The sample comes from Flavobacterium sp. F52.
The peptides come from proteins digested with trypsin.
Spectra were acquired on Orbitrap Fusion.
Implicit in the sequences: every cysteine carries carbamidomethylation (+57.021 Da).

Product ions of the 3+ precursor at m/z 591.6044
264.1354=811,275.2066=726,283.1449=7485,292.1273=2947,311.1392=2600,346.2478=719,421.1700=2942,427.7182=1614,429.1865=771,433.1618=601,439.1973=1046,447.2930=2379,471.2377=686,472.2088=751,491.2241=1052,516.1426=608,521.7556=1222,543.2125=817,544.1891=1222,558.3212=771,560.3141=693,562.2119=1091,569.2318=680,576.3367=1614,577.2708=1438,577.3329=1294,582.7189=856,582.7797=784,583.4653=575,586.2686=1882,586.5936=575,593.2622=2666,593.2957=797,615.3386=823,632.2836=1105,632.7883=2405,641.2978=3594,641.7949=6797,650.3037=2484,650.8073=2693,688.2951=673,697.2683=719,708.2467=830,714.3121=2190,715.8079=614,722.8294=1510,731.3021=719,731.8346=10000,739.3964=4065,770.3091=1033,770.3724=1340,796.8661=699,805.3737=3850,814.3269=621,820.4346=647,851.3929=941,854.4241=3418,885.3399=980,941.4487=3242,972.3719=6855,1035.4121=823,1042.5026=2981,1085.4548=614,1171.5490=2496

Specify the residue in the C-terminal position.
That is lysine (K).

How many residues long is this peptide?
14 residues in total.

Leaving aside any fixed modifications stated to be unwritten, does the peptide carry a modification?
The answer is no.

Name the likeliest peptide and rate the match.
YFYQETSDYETAKK (0.99)

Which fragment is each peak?
264.1354 internal YQ-CO
275.2066 y(2)
283.1449 a(2)
292.1273 internal YQ
311.1392 b(2)
346.2478 y(3)
421.1700 internal YQE
427.7182 y(7)^2
439.1973 internal FYQ
447.2930 y(4)
471.2377 y(8)^2
521.7556 y(9)^2
558.3212 y(5)-H2O
576.3367 y(5)
577.2708 y(10)-H2O^2
586.2686 y(10)^2
641.2978 y(11)-H2O^2
641.7949 y(11)-NH3^2
650.3037 y(11)^2
650.8073 y(11)^2 M+1
722.8294 y(12)-H2O^2
731.3021 b(5)
731.8346 y(12)^2
739.3964 y(6)
796.8661 y(13)-NH3^2
805.3737 y(13)^2
814.3269 b(6)-H2O
854.4241 y(7)
941.4487 y(8)
1042.5026 y(9)
1171.5490 y(10)